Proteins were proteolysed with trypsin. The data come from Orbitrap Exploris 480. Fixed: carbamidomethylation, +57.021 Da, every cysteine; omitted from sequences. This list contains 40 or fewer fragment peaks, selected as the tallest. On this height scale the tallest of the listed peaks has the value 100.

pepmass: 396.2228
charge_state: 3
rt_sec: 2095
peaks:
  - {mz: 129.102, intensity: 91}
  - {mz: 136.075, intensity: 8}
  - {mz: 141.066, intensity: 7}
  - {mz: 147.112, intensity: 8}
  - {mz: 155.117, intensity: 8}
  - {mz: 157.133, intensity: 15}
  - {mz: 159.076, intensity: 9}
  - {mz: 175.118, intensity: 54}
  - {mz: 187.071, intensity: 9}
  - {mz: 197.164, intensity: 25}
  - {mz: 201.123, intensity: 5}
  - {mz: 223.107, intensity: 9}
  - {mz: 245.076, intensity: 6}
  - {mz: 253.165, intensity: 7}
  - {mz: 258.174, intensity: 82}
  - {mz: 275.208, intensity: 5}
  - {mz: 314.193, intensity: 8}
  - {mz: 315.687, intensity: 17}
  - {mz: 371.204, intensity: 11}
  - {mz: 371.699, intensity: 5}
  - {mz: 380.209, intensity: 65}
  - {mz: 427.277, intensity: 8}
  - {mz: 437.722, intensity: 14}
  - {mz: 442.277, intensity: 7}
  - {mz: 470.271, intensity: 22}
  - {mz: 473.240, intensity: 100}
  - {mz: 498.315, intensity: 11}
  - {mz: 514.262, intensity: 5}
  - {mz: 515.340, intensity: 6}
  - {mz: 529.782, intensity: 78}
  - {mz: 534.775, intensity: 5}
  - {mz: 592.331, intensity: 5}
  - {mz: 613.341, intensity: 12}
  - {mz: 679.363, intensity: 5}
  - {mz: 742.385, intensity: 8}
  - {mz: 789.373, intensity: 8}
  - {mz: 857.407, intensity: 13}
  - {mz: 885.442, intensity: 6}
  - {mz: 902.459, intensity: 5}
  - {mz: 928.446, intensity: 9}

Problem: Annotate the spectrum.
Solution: y1 (175.118) | y4 (515.340) | y4^2+ (258.174) | y5^2+ (315.687) | y6^2+ (380.209) | y7^2+ (437.722) | y8^2+ (473.240) | y9^2+ (529.782) | y2-17 (314.193) | y3-17 (427.277) | y4-17 (498.315) | y5-17 (613.341) | y6-17 (742.385) | y6-18^2+ (371.204) | y6-17^2+ (371.699) | y7-17 (857.407) | y8-17 (928.446) | internal AD-28 (159.076) | internal AD (187.071) | internal DE (245.076)

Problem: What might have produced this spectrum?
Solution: KIADEDALRR (firm)